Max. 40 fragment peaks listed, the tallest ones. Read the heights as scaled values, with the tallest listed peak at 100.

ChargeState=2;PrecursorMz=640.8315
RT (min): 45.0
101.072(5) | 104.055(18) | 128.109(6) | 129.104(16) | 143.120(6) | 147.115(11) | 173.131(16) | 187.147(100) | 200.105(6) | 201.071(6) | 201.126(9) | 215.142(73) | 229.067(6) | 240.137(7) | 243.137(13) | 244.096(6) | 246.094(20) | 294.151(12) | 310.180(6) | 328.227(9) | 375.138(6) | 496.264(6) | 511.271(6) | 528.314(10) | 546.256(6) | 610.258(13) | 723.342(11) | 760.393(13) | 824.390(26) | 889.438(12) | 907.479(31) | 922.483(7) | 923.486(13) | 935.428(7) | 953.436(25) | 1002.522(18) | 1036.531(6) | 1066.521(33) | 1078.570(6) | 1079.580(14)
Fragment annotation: y(1) +K (147.115) | y(2) +M[Oxidation] (294.151) | y(5) +NSD (610.258) | y(6) +L (723.342) | y(7) +T (824.390) | y(8) +E (953.436) | y(9) +L (1066.521) | b(2) +TL (215.142) | b(3) +L (328.227) | y(1)-H2O (129.104) | y(5)-CH4SO (546.256) | y(7)-CH4SO (760.393) | y(8)-CH4SO (889.438) | y(8)-H2O (935.428) | y(9)-CH4SO (1002.522) | a(2) (187.147) | internal LE (243.137) | Imm-M (104.055)
Candidate: TLLETLNSDM[Oxidation]K
Reliability: near certain
PTMs: oxidation on M10
Chemical formula: C53H93N13O21S
Mass error: +12.1 ppm
Matched intensity: 67%
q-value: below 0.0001
Species: Leuconostoc gelidum
Observed mass: 1279.648 Da

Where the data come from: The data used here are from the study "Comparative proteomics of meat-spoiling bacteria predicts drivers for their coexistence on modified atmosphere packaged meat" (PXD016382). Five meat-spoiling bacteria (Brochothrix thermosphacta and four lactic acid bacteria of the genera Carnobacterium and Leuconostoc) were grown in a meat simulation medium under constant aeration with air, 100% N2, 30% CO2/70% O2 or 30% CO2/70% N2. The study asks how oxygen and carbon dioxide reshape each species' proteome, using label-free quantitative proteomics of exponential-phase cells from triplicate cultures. Experimental condition: material: bacterial cells; medium: meat simulation medium; time: exponential growth phase. Digest: trypsin. Fragmentation was carried out by HCD, with Q Exactive HF-X as the instrument.